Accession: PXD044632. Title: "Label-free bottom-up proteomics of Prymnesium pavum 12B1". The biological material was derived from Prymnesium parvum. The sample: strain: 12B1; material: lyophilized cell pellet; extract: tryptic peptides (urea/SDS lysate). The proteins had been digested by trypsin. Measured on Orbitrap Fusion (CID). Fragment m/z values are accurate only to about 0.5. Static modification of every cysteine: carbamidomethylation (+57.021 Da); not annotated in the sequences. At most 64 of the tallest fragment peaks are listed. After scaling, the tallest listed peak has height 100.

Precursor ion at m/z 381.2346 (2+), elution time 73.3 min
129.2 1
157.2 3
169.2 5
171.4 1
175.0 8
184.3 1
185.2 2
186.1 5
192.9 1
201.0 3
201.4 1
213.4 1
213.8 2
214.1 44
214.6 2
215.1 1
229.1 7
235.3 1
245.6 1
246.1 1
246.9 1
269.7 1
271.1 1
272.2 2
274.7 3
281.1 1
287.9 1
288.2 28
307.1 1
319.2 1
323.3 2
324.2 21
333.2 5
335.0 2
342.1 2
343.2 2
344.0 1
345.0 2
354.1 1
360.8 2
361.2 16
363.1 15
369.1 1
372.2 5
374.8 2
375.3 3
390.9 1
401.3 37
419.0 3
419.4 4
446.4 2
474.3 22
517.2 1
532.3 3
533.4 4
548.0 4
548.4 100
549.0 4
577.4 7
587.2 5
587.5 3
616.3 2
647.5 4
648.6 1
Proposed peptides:
1. GGVFLLR [98%]
Modifications: none
Theoretical neutral mass: 760.4596 Da
Bonds covered: 5 of 6
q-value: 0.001
From protein: endopeptidase La (AB1Y20_016566, A0AB34ICR3)
Measured neutral mass: 760.455 Da
Residues whose order the peaks leave open: none
Assigned peaks: y1-H2O at 157.2, y1 at 175.0, a3 at 186.1, b3 at 214.1, y4++ at 274.7, y2 at 288.2, y5++ at 324.2, b4 at 361.2, y3 at 401.3, b5 at 474.3, y4 at 548.4, b6 at 587.2, y5 at 647.5, y5 isotope at 648.6